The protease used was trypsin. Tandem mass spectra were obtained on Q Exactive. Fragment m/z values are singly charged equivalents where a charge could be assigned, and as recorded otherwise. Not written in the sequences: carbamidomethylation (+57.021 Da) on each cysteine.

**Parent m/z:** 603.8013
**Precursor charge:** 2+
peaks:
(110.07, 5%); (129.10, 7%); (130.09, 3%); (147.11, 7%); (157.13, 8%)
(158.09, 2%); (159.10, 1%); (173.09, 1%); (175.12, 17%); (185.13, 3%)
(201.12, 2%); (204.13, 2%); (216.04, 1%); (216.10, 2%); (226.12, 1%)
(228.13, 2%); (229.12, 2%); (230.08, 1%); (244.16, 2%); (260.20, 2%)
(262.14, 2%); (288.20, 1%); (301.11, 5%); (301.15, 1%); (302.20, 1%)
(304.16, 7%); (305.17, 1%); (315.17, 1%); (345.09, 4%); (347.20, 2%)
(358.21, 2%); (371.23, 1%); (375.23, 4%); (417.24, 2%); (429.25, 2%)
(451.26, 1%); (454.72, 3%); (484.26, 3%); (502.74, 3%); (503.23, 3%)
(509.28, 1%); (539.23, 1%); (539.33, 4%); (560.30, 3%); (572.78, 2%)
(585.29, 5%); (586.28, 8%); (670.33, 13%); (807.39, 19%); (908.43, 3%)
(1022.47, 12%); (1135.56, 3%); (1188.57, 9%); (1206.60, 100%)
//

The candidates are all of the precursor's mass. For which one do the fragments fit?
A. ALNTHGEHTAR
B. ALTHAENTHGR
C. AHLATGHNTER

Answer: A, ALNTHGEHTAR.

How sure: firm
Fragment matches: [(110.07, "imm H"), (157.13, "a2"), (158.09, "y1-NH3"), (175.12, "y1"), (185.13, "b2"), (347.20, "y3"), (454.72, "y8++"), (484.26, "y4"), (502.74, "y9-H2O++"), (503.23, "y9-NH3++"), (670.33, "y6"), (807.39, "y7"), (908.43, "y8"), (1022.47, "y9"), (1135.56, "y10"), (1206.60, "parent")]